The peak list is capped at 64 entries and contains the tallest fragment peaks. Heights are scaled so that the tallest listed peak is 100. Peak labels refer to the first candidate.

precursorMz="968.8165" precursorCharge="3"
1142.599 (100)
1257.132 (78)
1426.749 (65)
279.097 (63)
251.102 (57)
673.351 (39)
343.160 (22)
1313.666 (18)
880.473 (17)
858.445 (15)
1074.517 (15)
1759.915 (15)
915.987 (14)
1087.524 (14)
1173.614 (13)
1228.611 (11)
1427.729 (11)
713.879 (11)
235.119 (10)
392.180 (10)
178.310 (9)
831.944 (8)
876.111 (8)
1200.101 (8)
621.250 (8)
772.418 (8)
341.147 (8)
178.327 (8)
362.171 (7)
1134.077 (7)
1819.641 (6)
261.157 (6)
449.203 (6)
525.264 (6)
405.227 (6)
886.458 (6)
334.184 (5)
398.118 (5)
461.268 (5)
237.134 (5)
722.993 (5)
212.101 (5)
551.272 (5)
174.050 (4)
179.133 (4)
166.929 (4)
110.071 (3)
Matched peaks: {"y2 +NK": 261.16, "y4 +TV": 461.27, "y6 +PD": 673.35, "y7 +V": 772.42, "y8 +N": 886.46, "y11 +VST": 1173.61, "y14 +PGV": 1426.75, "y14++": 713.88, "y16++ +HV": 831.94, "y17 +P": 1759.92, "y17++": 880.47, "y18++ +A": 915.99, "y22++": 1142.60, "y23++ +D": 1200.10, "y24++ +G": 1228.61, "y25++ +G": 1257.13, "y26++ +L": 1313.67, "b2 +DY": 279.10, "b3 +L": 392.18, "b4 +G": 449.20, "b6 +GD": 621.25, "y22-NH3++": 1134.08, "a2": 251.10, "internal-PN": 212.10, "internal-PH": 235.12, "internal-HV": 237.13, "internal-PHV": 334.18, "internal-PNE": 341.15, "internal-LGGD": 343.16, "internal-APHV": 405.23, "internal-PNEIA": 525.26, "H immonium": 110.07}
Sequences that fit:
- DYLGGDPNEIAPHVPGVVSTNVPDTVNK, 0.99
Elemental formula: C127H198N34O44; Calculated monoisotopic mass: 2903.4301 Da; Precursor mass error: -0.8 ppm; Matched intensity: 84%; Cleavages seen: 15 of 27; Measured neutral mass: 2903.428 Da

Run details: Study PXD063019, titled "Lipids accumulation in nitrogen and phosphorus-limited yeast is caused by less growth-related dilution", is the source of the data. Species in the dataset: Yarrowia lipolytica and Rhodotorula toruloides. Sample details: strain: IFO0880; material: cells; method: label-free data-dependent acquisition, Orbitrap Fusion Lumos. The digest was prepared with trypsin. These are HCD spectra.